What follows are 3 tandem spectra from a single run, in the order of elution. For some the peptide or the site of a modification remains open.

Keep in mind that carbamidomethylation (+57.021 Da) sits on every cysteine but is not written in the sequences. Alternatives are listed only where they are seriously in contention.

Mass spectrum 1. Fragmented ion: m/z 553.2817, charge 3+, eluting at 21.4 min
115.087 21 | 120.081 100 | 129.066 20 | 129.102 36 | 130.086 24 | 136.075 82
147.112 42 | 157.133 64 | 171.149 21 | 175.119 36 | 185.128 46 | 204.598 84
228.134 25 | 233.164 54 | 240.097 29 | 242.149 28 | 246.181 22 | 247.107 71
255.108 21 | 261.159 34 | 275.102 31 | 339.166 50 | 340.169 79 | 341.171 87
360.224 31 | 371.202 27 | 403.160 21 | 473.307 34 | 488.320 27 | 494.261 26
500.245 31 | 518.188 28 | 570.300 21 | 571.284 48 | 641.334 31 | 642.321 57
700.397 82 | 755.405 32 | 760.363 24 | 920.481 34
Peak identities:
175.119 → y1
755.405 → y6
242.149 → b2
Hits:
- QLKEQQ[Deamidated]M[Oxidation]VMRGHR | 10%
- QLKEQQMVM[Oxidation]RGHR as its M+1 isotope | 10%
- QLKEQ[Deamidated]QM[Oxidation]VMRGHR | 10%
- QLKEQQM[Oxidation]VMRGHR as its M+1 isotope | 5%

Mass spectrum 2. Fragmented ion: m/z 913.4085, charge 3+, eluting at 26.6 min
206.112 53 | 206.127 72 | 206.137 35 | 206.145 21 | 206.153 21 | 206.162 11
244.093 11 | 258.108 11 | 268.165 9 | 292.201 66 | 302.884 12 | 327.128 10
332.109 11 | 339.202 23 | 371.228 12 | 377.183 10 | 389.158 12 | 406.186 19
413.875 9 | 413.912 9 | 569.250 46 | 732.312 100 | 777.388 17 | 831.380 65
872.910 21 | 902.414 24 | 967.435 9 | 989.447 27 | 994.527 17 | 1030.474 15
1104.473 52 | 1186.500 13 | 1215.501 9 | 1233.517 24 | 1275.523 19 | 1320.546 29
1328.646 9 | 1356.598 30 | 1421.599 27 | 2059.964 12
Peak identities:
732.312 → y5
831.380 → y6
1104.473 → y9
569.250 → y4
1320.546 → y11
989.447 → y8
1421.599 → y12
1233.517 → y10
902.414 → y7
406.186 → y3
389.158 → y3-NH3
244.093 → b3-H2O
332.109 → internal SED
1215.501 → y10-H2O
Hits:
- SSSTAHM[Oxidation]ELRSLTSEDSAVYYCAR as its M+1 isotope | 90%
Calculated mass: 2736.2119 Da

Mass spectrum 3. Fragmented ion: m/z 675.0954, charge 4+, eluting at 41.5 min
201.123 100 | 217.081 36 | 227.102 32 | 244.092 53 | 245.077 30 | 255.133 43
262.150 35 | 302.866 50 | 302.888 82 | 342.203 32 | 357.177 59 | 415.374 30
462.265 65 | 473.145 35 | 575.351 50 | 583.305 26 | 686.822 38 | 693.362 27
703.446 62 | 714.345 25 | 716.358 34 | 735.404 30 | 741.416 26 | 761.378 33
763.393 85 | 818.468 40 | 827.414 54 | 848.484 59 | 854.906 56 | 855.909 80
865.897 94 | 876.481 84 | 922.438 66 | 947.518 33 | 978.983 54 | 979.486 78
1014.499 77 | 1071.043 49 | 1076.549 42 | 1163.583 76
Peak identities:
201.123 → b2
865.897 → y15++
979.486 → y17++ isotope
1014.499 → y18++
1163.583 → y10
922.438 → y16++
462.265 → y4
703.446 → y6
357.177 → internal LQD
978.983 → y17++
244.092 → internal QD
575.351 → y5
1071.043 → y19++
1076.549 → y9
818.468 → y7
217.081 → internal SE
262.150 → y2
947.518 → y8
342.203 → internal DII
245.077 → internal ED
741.416 → b7
714.345 → y12++
Hits:
- SLQDIIAILGMDELSEEDKLTVSR + a sodium ion in place of a proton (+21.982 Da) (site open) | 90%
Protein: ATP synthase F(1) complex catalytic subunit beta, mitochondrial (Atp5f1b, P56480)

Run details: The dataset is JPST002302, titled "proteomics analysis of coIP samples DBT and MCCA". The sample was sourced from Mus musculus. The sample: genotype: wild type; treatment: IgG control pull-down. Proteins were digested with trypsin. Data were collected with HCD fragmentation on Q Exactive.